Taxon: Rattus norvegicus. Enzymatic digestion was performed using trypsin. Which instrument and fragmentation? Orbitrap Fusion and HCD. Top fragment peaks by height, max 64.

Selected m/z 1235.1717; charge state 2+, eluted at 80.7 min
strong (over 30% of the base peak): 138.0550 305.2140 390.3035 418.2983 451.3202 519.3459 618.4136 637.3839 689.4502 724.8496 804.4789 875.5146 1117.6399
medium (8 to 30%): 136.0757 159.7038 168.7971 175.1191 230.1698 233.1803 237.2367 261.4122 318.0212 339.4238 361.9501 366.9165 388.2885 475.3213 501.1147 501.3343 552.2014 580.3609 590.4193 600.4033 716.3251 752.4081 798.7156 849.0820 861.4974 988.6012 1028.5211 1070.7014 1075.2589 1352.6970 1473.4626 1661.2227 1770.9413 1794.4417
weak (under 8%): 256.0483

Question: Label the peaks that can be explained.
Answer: y1 (451.32) | y2 (580.36) | y3 (637.38) | y4 (752.41) | y6 (1028.52) | y9 (1352.70) | b1 (418.30) | b2 (519.35) | b3 (618.41) | b4 (689.45) | b5 (804.48) | b6 (875.51) | b7 (988.60) | b8 (1117.64) | b2-H2O (501.33) | b3-H2O (600.40) | a1 (390.30) | a3 (590.42) | int(PVQFED) (716.33) | intact tag (305.21)

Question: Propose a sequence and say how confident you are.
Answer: [TMTpro]-LTVADALEPVQFEDGEK[TMTpro]
Estimated confidence: very strong